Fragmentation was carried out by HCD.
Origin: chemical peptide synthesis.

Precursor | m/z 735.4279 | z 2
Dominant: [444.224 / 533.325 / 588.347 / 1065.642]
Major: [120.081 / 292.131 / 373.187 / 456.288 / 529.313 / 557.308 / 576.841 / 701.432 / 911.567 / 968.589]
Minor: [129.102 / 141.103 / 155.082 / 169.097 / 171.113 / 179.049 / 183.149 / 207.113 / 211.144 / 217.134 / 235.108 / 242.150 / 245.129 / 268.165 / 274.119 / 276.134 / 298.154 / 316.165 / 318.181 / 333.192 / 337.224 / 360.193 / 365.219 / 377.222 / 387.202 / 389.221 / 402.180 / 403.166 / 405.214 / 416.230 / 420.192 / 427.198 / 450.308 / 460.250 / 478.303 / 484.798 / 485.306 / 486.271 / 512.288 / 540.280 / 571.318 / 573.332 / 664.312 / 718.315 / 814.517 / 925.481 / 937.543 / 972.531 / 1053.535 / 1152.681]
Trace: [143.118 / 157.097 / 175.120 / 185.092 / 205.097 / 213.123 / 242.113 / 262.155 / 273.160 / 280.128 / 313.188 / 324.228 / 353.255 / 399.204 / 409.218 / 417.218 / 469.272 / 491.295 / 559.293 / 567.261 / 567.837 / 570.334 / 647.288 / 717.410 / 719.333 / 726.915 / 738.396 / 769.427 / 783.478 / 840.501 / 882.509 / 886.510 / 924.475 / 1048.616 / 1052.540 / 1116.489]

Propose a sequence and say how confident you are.
* LGFSPGPILPSTRK [0.99]

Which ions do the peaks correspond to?
120.081 [imm. F], 129.102 [y1-H2O], 143.118 [a2], 155.082 [PG internal], 157.097 [SP-CO internal], 171.113 [b2], 183.149 [PI-CO internal], 185.092 [SP internal], 205.097 [GF internal], 207.113 [FS-CO internal], 211.144 [PI internal], 235.108 [FS internal], 242.113 [SPG internal], 268.165 [GPI internal], 274.119 [GFS-H2O internal], 292.131 [GFS internal], 318.181 [b3], 324.228 [PIL internal], 365.219 [PGPI internal], 387.202 [b4-H2O], 405.214 [b4], 456.288 [y8 2+], 478.303 [PGPIL internal], 484.798 [y9 2+], 491.295 [y4], 533.325 [y10 2+], 559.293 [b6], 567.837 [y11-H2O 2+], 570.334 [y5-H2O], 571.318 [y5-NH3], 576.841 [y11 2+], 588.347 [y5], 701.432 [y6], 726.915 [prec-NH3 2+], 769.427 [b8], 814.517 [y7], 882.509 [b9], 911.567 [y8], 968.589 [y9], 1048.616 [y10-NH3], 1065.642 [y10], 1152.681 [y11]

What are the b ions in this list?
b2, b3, b4, b6, b8 and b9.

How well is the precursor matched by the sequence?
Error +0.7 ppm vs. calculated m/z 735.4274.

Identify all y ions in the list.
y4, y5, y6, y7, y8, y9, y10 and y11.

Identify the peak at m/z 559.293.
The ion b6 gives the peak at m/z 559.293; it corresponds to the first 6 residues (LGFSPG), charge 1+.